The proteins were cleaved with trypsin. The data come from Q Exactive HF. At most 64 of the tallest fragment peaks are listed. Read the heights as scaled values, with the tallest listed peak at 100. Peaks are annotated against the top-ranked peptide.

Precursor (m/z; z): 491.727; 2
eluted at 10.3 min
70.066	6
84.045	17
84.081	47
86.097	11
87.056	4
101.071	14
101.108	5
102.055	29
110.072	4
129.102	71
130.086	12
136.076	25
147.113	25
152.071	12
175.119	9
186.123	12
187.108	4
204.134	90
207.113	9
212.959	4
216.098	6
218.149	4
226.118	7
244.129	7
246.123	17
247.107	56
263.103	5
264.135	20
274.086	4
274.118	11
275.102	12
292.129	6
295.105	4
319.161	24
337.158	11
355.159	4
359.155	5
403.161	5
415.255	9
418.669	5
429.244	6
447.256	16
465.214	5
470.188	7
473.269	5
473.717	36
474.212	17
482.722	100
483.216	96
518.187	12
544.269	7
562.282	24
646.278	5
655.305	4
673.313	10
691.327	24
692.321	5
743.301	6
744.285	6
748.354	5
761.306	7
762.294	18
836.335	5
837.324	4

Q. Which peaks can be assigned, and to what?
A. [(482.722, "prec-H2O++"), (483.216, "prec-NH3++"), (204.134, "y2"), (129.102, "y1-H2O"), (84.081, "immonium K-NH3"), (102.055, "immonium E"), (147.113, "y1"), (136.076, "immonium Y"), (691.327, "y6"), (562.282, "y5"), (319.161, "y3"), (264.135, "a2"), (762.294, "b6-NH3"), (84.045, "immonium E-H2O"), (447.256, "y4"), (101.071, "a1"), (186.123, "y2-H2O"), (130.086, "y1-NH3"), (275.102, "b2-NH3"), (518.187, "b4-H2O"), (337.158, "y6-H2O++"), (274.118, "b2-H2O"), (673.313, "y6-H2O"), (761.306, "b6-H2O"), (544.269, "y5-H2O"), (244.129, "internal DK"), (429.244, "y4-H2O"), (292.129, "b2"), (836.335, "b7"), (403.161, "b3-H2O"), (359.155, "internal DKD"), (101.108, "immonium K"), (646.278, "b5-H2O"), (187.108, "y2-NH3")]

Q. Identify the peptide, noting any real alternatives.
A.
* QYEDKDGK | 99%

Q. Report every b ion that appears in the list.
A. b2 and b7.

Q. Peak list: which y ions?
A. y1, y2, y3, y4, y5 and y6.

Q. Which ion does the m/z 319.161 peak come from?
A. m/z 319.161 is assigned as y3, that is, the last 3 residues (DGK), charge 1+.

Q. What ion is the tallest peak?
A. You are looking at prec-H2O++ at m/z 482.722, which corresponds to the whole peptide after loss of water.